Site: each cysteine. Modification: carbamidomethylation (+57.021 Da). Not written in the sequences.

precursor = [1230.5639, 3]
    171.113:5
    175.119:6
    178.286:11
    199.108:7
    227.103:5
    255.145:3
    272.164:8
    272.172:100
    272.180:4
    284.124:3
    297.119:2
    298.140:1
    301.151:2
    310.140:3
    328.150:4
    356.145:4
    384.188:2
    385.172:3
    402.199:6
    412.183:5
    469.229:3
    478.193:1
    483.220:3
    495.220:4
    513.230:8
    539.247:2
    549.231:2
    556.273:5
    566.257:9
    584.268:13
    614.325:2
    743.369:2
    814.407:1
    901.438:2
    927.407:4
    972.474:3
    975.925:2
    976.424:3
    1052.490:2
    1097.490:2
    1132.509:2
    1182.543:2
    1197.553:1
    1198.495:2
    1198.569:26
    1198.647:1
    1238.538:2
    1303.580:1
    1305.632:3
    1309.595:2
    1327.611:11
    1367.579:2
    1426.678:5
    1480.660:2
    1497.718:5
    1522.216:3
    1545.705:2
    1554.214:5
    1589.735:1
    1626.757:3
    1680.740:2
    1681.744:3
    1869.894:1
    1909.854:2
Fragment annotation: {"171.11": "a2", "175.12": "y1", "199.11": "b2", "227.10": "PE internal", "255.15": "y2-NH3", "272.17": "y2", "284.12": "PEG internal", "298.14": "APE internal", "310.14": "b3-H2O", "328.15": "b3", "356.15": "PEE internal", "385.17": "b4", "412.18": "PEGQ internal", "469.23": "PEEI internal", "483.22": "PEGQA internal", "495.22": "b5-H2O", "513.23": "b5", "556.27": "a6", "566.26": "b6-H2O", "584.27": "b6", "614.33": "y5", "743.37": "y6", "814.41": "y7", "901.44": "y8", "972.47": "y9", "975.93": "b17^2+", "976.42": "b17^2+ M+1", "1052.49": "b10", "1132.51": "b20^2+", "1198.57": "y11", "1309.60": "y12-H2O", "1327.61": "y12", "1426.68": "y13", "1497.72": "y14", "1626.76": "y15"}
Proposed peptide: TPEGQAPEEIIM[Oxidation]DQHEEIEAVEPEASAEQVDPR, 0.99
Formula: C154H241N41O62S
Precursor error: +0.3 ppm
Explained intensity: 76%
Bond coverage: 19 of 32
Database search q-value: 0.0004
Taxon: Escherichia coli
Precursor neutral mass: 3688.670 Da

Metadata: The sample was prepared from Escherichia coli. Experimental condition: run type: fraction series; strain: K12; material: affinity pull-down eluate from cell lysate; genotype: SPA-tagged nusG; treatment: anti-FLAG pull-down, bait NusG; extract: sulfo-SDA crosslinked tryptic peptides, peptide size exclusion fraction; fraction: SEC fraction 06. Digestion of the proteins employed trypsin. Recorded on Orbitrap Fusion Lumos.